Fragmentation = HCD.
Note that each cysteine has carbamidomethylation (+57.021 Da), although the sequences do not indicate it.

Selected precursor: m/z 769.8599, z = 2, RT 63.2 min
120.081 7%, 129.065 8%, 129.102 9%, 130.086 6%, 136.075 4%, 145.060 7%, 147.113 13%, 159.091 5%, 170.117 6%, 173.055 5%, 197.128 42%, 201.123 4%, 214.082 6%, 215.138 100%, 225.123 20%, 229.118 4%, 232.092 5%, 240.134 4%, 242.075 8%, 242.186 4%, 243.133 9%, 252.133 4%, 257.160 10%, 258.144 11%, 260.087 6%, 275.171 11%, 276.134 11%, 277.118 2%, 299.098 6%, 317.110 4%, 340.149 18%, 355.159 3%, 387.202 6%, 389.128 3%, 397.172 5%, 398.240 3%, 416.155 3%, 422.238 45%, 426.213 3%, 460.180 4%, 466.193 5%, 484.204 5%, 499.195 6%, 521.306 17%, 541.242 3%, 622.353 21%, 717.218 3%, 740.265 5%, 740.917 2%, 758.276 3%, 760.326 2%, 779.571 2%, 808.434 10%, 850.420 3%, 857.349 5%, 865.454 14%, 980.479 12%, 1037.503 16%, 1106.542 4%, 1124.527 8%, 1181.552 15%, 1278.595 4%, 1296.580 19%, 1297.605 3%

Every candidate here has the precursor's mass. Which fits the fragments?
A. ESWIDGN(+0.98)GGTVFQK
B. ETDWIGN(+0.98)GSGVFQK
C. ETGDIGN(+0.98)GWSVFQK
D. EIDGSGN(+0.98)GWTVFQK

EIDGSGN(+0.98)GWTVFQK, option D. In terms of matched b and y ions, the counts are 6 for A, 4 for B, 4 for C and 13 for D.

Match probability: 0.99
Peaks accounted for: a2 at 215.138 | y3 at 422.238 | y5 at 622.353 | b2-H2O at 225.123 | y12 at 1296.580 | b3-H2O at 340.149 | y4 at 521.306 | y9 at 1037.503 | y11 at 1181.552 | y7 at 865.454 | y1 at 147.113 | y8 at 980.479 | int. FQ at 276.134 | y2 at 275.171 | y2-NH3 at 258.144 | y6 at 808.434 | y2-H2O at 257.160 | b2 at 243.133 | y1-H2O at 129.102 | y10 at 1124.527 | int. DGS-H2O at 242.075 | immonium F at 120.081 | int. GS at 145.060 | int. DGS at 260.087 | y1-NH3 at 130.086 | int. WTV at 387.202 | immonium W at 159.091 | int. DG at 173.055 | b5-H2O at 484.204 | b4-H2O at 397.172 | int. ID at 229.118 | int. DGSG at 317.110 | int. TV at 201.123 | int. N(+0.98)GWT at 460.180 | int. GN(+0.98)GW at 416.155